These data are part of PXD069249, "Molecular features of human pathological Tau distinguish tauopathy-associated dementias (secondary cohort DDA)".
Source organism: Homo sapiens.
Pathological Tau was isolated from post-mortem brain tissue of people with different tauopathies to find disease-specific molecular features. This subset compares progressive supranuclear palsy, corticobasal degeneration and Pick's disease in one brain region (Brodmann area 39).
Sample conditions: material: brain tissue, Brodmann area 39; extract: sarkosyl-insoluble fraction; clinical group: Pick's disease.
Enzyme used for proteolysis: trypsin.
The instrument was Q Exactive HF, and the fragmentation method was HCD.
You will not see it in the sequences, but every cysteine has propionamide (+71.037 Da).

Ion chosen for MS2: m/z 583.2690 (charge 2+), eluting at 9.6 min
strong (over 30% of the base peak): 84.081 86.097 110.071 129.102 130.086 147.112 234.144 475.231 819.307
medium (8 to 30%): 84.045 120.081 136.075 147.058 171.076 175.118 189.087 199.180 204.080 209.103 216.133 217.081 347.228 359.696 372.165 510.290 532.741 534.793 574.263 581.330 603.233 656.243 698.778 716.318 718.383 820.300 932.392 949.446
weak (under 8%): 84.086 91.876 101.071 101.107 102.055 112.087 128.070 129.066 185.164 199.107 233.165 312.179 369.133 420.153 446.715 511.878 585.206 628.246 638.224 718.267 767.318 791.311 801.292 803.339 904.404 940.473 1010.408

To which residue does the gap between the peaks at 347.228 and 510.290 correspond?
Observed 163.062, residue mass 163.063, matched to tyrosine (Y).

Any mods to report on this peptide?
No, there is none to report.

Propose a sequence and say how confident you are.
TDGCHAYLSK - almost certain

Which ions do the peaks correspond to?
[(147.112, "y1"), (234.144, "y2"), (347.228, "y3"), (510.290, "y4"), (581.330, "y5"), (718.383, "y6"), (359.696, "y6²⁺"), (446.715, "y7²⁺"), (949.446, "y8"), (475.231, "y8²⁺"), (532.741, "y9²⁺"), (217.081, "b2"), (585.206, "b5"), (656.243, "b6"), (819.307, "b7"), (932.392, "b8"), (129.102, "y1-H2O"), (130.086, "y1-NH3"), (216.133, "y2-H2O"), (801.292, "b7-H2O"), (189.087, "a2"), (628.246, "a6"), (791.311, "a7"), (574.263, "prec-H2O²⁺"), (209.103, "int HA"), (369.133, "int GCH"), (372.165, "int HAY"), (84.081, "immonium K-NH3"), (86.097, "immonium L/I"), (101.107, "immonium K"), (110.071, "immonium H"), (136.075, "immonium Y")]

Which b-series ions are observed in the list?
b2, b5, b6, b7 and b8.